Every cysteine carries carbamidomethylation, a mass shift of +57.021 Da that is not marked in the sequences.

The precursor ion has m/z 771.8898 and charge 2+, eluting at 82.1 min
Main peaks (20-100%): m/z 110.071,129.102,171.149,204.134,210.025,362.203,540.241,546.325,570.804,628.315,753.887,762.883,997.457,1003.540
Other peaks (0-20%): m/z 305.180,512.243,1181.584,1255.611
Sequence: TSVDHGTALDLAGTGK
ID confidence: probable, 90%
Molecular formula: C64H107N19O25; Error: -2.3 ppm; Matched intensity: 86%; Bond coverage: 7 of 15; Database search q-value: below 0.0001; Observed mass: 1541.765 Da; Residues whose order the peaks leave open: T1-V3, G6-D10, L11-A12, G15-K16
Peak labels: 204.13 [y2], 305.18 [y3], 362.20 [y4], 546.33 [y6], 1003.54 [y11], 570.80 [y12++], 628.32 [y13++], 540.24 [b5], 997.46 [b10], 1181.58 [b12], 129.10 [y1-H2O], 512.24 [a5], 762.88 [parent-H2O++], 110.07 [imm H]

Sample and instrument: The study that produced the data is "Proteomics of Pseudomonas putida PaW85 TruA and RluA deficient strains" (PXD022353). Sample origin: Pseudomonas putida KT2440. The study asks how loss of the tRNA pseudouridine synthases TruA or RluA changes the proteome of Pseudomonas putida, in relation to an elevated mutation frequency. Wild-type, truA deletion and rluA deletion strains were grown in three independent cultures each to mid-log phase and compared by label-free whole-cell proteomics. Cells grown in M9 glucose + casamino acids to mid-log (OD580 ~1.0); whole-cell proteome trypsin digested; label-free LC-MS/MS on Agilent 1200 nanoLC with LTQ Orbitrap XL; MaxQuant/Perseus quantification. Experimental condition: strain: PaW85 (KT2440 isogenic); material: whole cells; genotype: rluA deletion; medium: M9 glucose + casamino acids; time: mid-log phase. The digesting enzyme was trypsin. Tandem mass spectra were obtained on LTQ Orbitrap XL.